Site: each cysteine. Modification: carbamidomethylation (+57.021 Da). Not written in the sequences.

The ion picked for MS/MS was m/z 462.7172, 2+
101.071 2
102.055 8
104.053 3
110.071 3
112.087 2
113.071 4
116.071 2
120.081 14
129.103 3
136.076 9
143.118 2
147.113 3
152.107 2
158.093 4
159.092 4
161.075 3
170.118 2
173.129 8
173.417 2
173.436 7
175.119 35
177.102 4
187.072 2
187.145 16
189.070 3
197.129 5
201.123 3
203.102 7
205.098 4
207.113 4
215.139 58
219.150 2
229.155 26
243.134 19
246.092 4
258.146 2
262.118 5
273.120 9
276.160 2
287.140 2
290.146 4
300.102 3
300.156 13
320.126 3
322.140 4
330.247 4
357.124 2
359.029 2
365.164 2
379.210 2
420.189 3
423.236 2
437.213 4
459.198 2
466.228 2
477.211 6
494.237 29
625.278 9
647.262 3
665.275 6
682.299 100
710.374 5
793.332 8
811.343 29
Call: LEGMGFDR
Match confidence: 99%
Mods: none; Formula: C39H61N11O13S; Theoretical neutral mass: 923.4171 Da; Precursor mass error: +3.0 ppm; Cleavages seen: 7 of 7; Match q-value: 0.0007
Peak labels: 102.055: imm. E, 104.053: imm. M, 112.087: imm. R-NH3, 120.081: imm. F, 158.093: y1-NH3+, 161.075: GM-CO internal, 175.119: y1+, 177.102: GF-CO internal, 187.072: EG internal, 189.070: GM internal, 205.098: GF internal, 215.139: a2+, 243.134: b2+, 246.092: GMG internal, 273.120: y2-NH3+, 290.146: y2+, 300.156: b3+, 320.126: GFD internal, 420.189: y3-NH3+, 437.213: y3+, 477.211: y4-NH3+, 494.237: y4+, 625.278: y5+, 665.275: y6-NH3+, 682.299: y6+, 793.332: y7-H2O+, 811.343: y7+

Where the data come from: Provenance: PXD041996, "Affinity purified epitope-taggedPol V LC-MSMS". Organism of origin: Arabidopsis thaliana. Recorded for this sample: strain: T87 cell line; material: cultured cells; genotype: stably expressing 3xFLAG-10xHis-NRPE1 and GFP; extract: anti-FLAG affinity purified Pol V complex; medium: JPL3 medium. Proteins were subjected to digestion with trypsin. Note that the data were acquired on Q Exactive with HCD fragmentation.